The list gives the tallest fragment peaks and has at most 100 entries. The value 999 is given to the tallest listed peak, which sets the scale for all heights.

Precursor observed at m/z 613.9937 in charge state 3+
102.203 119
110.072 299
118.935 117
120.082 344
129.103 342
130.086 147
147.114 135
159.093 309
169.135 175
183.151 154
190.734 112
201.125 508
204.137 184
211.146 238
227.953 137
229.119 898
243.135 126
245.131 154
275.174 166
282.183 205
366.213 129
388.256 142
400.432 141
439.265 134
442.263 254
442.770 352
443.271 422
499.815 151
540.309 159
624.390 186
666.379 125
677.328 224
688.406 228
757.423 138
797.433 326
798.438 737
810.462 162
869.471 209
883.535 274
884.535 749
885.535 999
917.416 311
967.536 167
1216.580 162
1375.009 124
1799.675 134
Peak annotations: [(110.07, "H immonium"), (120.08, "b2-NH3^2"), (129.10, "y1-H2O"), (130.09, "y1-NH3"), (147.11, "y1"), (159.09, "W immonium"), (204.14, "y2"), (275.17, "y3"), (388.26, "y4"), (624.39, "y6"), (677.33, "b11^2"), (810.46, "y7"), (917.42, "b8"), (1216.58, "b10")]
Possible peptides:
1) RVDAWSSDLWHVLAGK (near certain)
Mods: none; Formula: C84H126N24O23; Monoisotopic mass: 1838.9428 Da; Precursor mass error: +9.0 ppm; Share of listed intensity explained: 26%; Bonds covered: 8 of 15; Neutral mass: 1838.959 Da; Order taken from the database: R1-D8

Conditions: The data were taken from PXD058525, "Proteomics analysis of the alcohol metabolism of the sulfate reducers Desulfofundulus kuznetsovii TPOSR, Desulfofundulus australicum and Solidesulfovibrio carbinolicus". The sample: material: cells; genotype: wild type; treatment: electron donor: methanol; dose: 20 mM; medium: sulfate basal medium with cobalt and vitamin B12; time: mid-exponential phase. enzyme=trypsin. For these measurements the instrument was Orbitrap Exploris 480 and fragmentation was done by HCD.